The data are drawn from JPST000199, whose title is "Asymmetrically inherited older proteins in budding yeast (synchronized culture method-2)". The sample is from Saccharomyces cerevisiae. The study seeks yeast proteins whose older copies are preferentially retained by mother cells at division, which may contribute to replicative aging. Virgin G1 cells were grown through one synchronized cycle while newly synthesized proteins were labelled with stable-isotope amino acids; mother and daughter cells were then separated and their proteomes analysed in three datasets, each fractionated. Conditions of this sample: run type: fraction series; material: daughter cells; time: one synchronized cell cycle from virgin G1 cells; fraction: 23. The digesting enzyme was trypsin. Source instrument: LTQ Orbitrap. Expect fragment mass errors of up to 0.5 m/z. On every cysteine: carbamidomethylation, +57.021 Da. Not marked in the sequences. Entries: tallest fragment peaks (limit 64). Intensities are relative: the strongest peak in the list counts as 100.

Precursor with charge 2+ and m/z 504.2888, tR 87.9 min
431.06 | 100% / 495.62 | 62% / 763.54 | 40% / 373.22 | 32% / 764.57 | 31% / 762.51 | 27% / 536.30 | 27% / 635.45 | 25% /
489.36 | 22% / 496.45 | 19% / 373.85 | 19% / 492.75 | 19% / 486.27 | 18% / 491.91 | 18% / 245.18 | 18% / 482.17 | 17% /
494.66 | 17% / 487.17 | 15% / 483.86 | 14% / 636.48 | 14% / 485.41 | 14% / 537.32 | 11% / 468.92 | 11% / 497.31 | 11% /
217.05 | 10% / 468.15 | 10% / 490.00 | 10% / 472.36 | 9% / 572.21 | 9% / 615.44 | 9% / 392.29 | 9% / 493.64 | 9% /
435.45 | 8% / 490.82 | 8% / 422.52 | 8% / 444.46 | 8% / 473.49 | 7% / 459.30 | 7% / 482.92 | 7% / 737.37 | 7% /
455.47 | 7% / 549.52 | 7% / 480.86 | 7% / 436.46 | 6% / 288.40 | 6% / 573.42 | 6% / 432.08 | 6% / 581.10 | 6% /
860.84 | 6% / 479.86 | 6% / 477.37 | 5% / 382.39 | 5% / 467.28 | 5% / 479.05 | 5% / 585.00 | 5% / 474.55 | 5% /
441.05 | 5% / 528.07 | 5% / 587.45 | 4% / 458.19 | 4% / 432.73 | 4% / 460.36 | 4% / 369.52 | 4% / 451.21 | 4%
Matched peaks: y3 +FIR 435.45 | y4 +T 536.30 | y5 +V 635.45 | y6 +Q 763.54 | y6^2 382.39 | y7^2 +P 431.06 | b2 +FP 245.18 | b3 +Q 373.22 | b4 +V 472.36 | precursor-H2O^2 495.62 | y4 13C 537.32
Best candidate: FPQVTFIR
Match confidence: 0.99
PTMs: none | Elemental formula: C49H74N12O11 | Precursor error: +3.0 ppm | Share of listed intensity explained: 39% | Backbone bonds with an ion: 5 of 7 | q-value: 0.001 | Source protein: Probable prephenate dehydratase (PHA2, P32452) | Organism: Saccharomyces cerevisiae | Observed mass: 1006.563 Da